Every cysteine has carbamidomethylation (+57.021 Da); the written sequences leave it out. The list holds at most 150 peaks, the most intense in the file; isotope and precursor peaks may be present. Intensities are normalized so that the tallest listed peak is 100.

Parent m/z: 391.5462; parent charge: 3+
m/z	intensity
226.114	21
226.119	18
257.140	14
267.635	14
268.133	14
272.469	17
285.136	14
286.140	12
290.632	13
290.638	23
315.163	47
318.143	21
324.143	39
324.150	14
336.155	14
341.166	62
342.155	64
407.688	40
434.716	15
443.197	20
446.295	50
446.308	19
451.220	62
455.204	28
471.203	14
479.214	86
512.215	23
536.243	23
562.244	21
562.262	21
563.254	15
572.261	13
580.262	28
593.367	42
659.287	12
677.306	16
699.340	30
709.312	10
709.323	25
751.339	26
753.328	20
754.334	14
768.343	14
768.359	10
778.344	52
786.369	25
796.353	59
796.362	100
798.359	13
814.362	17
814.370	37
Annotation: {"479.214": "b4", "342.155": "b3", "451.220": "a4", "796.353": "b7-H2O", "446.295": "y4", "593.367": "y5", "407.688": "b7^2+", "324.143": "b3-H2O", "580.262": "b5", "786.369": "a7", "709.323": "b6-H2O", "318.143": "internal TFS-H2O", "562.244": "b5-H2O", "814.362": "b7", "336.155": "internal TFS", "257.140": "a2", "285.136": "b2", "290.632": "b5^2+"}
Sequence: HFGHTFSVLK (confidence 99%)
Modifications: none
Formula: C56H81N15O13
Theoretical neutral mass: 1171.6138 Da
Matched intensity: 45%
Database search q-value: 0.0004
Observed mass: 1171.617 Da

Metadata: The peptides come from proteins digested with trypsin. Tandem mass spectra were obtained on timsTOF HT.